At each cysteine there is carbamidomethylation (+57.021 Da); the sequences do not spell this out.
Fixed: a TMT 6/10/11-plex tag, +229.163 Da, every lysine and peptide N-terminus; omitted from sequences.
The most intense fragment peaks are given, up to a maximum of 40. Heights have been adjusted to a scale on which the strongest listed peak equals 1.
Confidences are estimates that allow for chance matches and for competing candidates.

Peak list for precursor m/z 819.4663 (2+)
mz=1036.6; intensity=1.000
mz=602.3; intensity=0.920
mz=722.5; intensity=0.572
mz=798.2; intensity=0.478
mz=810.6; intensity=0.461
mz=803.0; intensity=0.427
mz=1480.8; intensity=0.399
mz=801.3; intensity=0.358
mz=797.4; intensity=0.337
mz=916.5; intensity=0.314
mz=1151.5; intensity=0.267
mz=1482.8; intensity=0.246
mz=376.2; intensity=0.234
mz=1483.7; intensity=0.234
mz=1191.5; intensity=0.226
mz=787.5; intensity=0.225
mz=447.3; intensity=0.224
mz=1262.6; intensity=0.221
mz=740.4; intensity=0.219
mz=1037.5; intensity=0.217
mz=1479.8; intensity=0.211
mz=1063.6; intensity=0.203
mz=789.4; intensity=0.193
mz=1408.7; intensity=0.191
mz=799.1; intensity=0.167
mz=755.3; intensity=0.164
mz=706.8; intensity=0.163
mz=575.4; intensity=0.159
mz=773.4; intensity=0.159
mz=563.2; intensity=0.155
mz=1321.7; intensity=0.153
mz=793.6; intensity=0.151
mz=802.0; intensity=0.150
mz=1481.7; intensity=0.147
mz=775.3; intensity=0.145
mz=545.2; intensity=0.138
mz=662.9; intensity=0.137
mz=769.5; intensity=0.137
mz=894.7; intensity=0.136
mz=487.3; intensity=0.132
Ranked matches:
1. SGIDNTVFQAK - 99%
Formula: C67[13C]8H122N16[15N]2O22
Error: -0.6 ppm
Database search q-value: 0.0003
Organism: Mus musculus
Precursor neutral mass: 1636.918 Da
Interpreted peaks: {"376.2": "y1", "447.3": "y2", "575.4": "y3", "722.5": "y4", "1036.6": "y7", "1151.5": "y8", "1321.7": "y10", "487.3": "b3", "602.3": "b4", "916.5": "b7", "1063.6": "b8", "1191.5": "b9", "1262.6": "b10", "789.4": "a6", "810.6": "parent-H2O(2+)", "1037.5": "y7 13C"}

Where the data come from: This sample is of Mus musculus origin. Proteins were subjected to digestion with trypsin. Fragment spectra were generated by CID and measured on Orbitrap Fusion Lumos. Fragment tolerance: 0.5 m/z.